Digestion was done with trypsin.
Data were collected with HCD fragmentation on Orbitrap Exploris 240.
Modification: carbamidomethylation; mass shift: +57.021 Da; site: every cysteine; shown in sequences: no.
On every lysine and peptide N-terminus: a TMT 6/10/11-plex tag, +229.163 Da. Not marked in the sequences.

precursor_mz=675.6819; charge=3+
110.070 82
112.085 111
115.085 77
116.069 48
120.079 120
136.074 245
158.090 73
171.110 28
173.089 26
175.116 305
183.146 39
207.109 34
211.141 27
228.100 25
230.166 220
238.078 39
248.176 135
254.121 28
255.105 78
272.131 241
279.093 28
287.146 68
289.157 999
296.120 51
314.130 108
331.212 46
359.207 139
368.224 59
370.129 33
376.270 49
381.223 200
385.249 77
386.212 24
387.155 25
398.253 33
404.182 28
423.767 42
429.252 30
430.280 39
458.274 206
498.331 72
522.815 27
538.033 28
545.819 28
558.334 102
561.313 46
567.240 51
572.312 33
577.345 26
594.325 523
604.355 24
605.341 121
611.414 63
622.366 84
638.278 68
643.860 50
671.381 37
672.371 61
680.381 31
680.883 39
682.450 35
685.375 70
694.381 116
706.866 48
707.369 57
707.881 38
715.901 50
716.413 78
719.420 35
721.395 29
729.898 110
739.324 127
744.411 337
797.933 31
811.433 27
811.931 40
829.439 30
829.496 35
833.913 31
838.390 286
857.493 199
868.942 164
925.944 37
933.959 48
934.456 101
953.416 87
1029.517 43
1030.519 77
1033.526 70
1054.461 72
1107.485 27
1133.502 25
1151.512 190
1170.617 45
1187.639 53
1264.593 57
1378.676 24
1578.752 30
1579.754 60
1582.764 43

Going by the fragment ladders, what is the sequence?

The precursor at m/z 675.6819, charge 3+, has a neutral mass of 2024.024 Da.

The y series goes from the C-terminus, and its starting value is water plus a proton (19.018):
y1 175.116: +156.098 = R
y2 289.157: +114.041 = N
y3 404.182: +115.025 = D
y4 567.240: +163.058 = Y
y5 638.278: +71.038 = A
y6 739.324: +101.046 = T
y7 838.390: +99.066 = V
y8 953.416: +115.026 = D
y9 1054.461: +101.045 = T
y10 1151.512: +97.051 = P
y11 1264.593: +113.081 = L/I
The last y ion falls 760.44 short of MH+, which corresponds to an unassigned stretch

For the b series, read from the N-terminus and start from a proton (1.007):
b1 359.207: +358.200 = E with the terminal +229.16
b2 458.274: +99.067 = V
b3 605.341: +147.067 = F
b? 1187.639: +582.298 = an unassigned stretch

From b 605.341, y 1264.593 and the neutral mass: 156.10 = R

So the match is EVFRLPTDVTAYDNR, and its mass works out to 2024.053 Da. The mass differences alone cannot distinguish L from I.

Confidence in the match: almost certain
Peak identities:
175.12	y1
289.16	y2
404.18	y3
567.24	y4
638.28	y5
739.32	y6
838.39	y7
953.42	y8
1054.46	y9
1151.51	y10
1264.59	y11
833.91	y14++
359.21	b1
458.27	b2
605.34	b3
381.22	b4++
1187.64	b8
594.33	b8++
643.86	b9++
694.38	b10++
729.90	b11++
811.43	b12++
868.94	b13++
158.09	y1-NH3
272.13	y2-NH3
387.16	y3-NH3
1133.50	y10-H2O
744.41	b4-NH3
857.49	b5-NH3
429.25	b5-NH3++
1170.62	b8-NH3
685.38	b10-H2O++
331.21	a1
430.28	a2
577.35	a3
173.09	internal TA
183.15	internal LP-CO
211.14	internal LP
279.09	internal YD
296.12	internal PTD-H2O
314.13	internal PTD
112.09	imm. R-NH3
120.08	imm. F
136.07	imm. Y
230.17	intact tag
811.93	b12++ M+1